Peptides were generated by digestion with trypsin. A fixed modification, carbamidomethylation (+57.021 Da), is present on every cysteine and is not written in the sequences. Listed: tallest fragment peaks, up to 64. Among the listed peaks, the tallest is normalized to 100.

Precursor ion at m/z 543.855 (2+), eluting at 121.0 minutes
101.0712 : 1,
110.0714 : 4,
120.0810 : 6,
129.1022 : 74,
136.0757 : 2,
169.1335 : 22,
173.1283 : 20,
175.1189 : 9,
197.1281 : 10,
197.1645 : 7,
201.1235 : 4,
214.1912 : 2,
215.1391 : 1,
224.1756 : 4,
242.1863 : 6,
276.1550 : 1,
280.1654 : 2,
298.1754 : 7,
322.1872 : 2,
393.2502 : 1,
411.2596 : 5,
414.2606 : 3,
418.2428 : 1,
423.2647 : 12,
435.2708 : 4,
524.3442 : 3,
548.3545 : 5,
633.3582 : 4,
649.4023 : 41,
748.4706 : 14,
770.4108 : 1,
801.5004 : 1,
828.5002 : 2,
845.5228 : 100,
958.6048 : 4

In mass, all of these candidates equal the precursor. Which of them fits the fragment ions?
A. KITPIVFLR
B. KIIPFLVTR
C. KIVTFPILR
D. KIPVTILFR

KIPVTILFR, candidate D.

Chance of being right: 99%
Annotated peaks:
y1	175.1189
y2	322.1872
y3	435.2708
y4	548.3545
y5	649.4023
y6	748.4706
y7	845.5228
y7++	423.2647
y8	958.6048
b2	242.1863
y3-NH3	418.2428
y7-NH3	828.5002
y7-H2O++	414.2606
b2-H2O	224.1756
a2	214.1912
internal PV-CO	169.1335
internal VT-CO	173.1283
internal PV	197.1281
internal VT	201.1235
internal TI	215.1391
internal PVT-H2O	280.1654
internal PVT	298.1754
internal IPVT	411.2596
internal PVTIL	524.3442
F immonium	120.0810